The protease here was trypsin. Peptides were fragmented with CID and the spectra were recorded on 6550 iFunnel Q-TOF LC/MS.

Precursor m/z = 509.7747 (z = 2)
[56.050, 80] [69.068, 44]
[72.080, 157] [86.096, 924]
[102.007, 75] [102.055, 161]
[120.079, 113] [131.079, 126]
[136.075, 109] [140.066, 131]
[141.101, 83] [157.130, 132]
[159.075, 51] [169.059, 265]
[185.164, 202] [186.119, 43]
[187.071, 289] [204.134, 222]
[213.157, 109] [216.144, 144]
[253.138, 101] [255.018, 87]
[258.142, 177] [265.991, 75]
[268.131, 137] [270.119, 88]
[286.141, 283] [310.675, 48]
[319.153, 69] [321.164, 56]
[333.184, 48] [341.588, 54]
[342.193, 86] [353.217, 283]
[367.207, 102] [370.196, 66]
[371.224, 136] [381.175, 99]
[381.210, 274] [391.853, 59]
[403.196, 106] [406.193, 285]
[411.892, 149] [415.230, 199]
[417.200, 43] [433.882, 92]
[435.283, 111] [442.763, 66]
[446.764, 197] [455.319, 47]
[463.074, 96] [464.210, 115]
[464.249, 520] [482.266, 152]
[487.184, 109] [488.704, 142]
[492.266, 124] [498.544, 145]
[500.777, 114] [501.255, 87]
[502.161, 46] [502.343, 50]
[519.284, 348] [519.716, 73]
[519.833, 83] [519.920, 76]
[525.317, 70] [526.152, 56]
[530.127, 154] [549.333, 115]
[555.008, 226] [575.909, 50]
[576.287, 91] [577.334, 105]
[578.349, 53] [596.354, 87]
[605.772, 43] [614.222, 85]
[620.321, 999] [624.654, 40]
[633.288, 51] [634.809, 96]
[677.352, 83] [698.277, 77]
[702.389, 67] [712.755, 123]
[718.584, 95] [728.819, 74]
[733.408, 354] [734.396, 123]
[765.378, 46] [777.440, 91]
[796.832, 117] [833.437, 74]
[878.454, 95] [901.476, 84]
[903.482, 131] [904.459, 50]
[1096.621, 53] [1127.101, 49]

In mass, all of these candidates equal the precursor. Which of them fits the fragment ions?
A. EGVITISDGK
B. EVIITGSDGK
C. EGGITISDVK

A fits best. Matches among the b and y ions: 7 for A, 3 for B and 1 for C.

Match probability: 0.99
Fragment assignments: {"72.080": "Imm-V", "86.096": "Imm-L/I", "102.055": "a1", "159.075": "a2", "169.059": "b2-18", "187.071": "b2", "204.134": "y2", "258.142": "a3", "268.131": "b3-18", "286.141": "b3", "367.207": "y7^2", "381.210": "b4-18", "406.193": "y4", "417.200": "internal-TISD", "482.266": "b5-18", "501.255": "prec-17^2", "620.321": "y6", "733.408": "y7"}